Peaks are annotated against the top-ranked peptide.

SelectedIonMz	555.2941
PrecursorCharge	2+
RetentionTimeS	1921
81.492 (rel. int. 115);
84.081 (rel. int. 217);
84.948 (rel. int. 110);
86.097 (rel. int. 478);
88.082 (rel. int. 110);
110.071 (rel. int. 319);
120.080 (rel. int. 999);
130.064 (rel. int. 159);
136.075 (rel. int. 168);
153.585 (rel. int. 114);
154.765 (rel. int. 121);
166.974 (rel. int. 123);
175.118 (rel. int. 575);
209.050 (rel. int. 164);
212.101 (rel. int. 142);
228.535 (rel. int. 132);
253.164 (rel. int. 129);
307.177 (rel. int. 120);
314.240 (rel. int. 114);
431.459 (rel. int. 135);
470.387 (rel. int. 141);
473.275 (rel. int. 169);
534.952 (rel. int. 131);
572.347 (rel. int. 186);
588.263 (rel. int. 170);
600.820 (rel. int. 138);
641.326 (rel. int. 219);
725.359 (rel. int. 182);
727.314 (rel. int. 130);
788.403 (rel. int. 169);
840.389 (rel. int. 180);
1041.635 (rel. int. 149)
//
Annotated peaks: 175.118: y1 +R, 725.359: y6, 840.389: y7 +D, 641.326: b6, 788.403: b7 +F, 253.164: b2-NH3, 86.097: immonium L/I, 120.080: immonium F
Top hit: LRDNAAFFR
Est. probability: 99%
PTMs: none
Monoisotopic mass: 1108.5778 Da
Precursor error: -3.7 ppm
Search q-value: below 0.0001
From protein: 2-amino-3-ketobutyrate coenzyme A ligase (kbl, A0A0K2GJ14)
Taxon: Nitrospira moscoviensis
Precursor neutral mass: 1108.574 Da

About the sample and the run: The sample analysed here came from Nitrospira moscoviensis. The protease used was trypsin. Measurements were performed with Q Exactive as the instrument.